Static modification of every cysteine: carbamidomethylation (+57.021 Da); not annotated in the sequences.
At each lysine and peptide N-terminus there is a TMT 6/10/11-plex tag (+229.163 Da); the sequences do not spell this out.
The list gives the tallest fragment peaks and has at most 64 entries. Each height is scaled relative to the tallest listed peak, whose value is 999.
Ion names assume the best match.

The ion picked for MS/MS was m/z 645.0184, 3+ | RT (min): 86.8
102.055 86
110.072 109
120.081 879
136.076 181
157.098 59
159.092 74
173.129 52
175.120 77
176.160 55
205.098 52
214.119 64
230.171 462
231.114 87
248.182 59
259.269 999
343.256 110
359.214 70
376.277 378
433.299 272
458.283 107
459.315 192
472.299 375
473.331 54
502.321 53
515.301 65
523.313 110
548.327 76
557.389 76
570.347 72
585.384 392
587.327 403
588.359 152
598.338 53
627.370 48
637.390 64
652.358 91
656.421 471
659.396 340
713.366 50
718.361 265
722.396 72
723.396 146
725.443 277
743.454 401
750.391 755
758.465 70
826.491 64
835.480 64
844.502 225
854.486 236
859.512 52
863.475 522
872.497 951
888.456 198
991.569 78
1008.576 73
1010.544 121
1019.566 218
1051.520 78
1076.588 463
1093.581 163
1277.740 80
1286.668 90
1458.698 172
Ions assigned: 102.06 imm E | 120.08 imm F | 136.08 imm Y | 230.17 whole tag | 359.21 b1 | 376.28 y1 | 458.28 b2 | 459.32 y2-CH4SO | 523.31 y2 | 587.33 b3 | 588.36 y3-CH4SO | 652.36 y3 | 659.40 y4-CH4SO | 722.40 a4 | 723.40 y4 | 750.39 b4 | 758.47 y5-CH4SO | 835.48 a5 | 859.51 y6-CH4SO | 863.48 b5 | 1010.54 b6 | 1093.58 b7-H2O
Proposed sequence: EVEYLFTVAEM[Oxidation]K (near certain, 99%)
Formula: C83[13C]8H143N15[15N]2O26S; Precursor mass error: +0.7 ppm; Explained intensity: 41%; Backbone bonds with an ion: 10 of 11; Residues whose order the peaks leave open: T7-V8

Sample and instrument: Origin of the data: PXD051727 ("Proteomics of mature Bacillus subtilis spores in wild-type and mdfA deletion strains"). Sample origin: Bacillus subtilis PY79. Recorded for this sample: strain: PY79; material: mature spores; extract: high pH reversed-phase peptide fraction; fraction: 4. The proteins underwent trypsin digestion. Acquisition instrument: Orbitrap Fusion.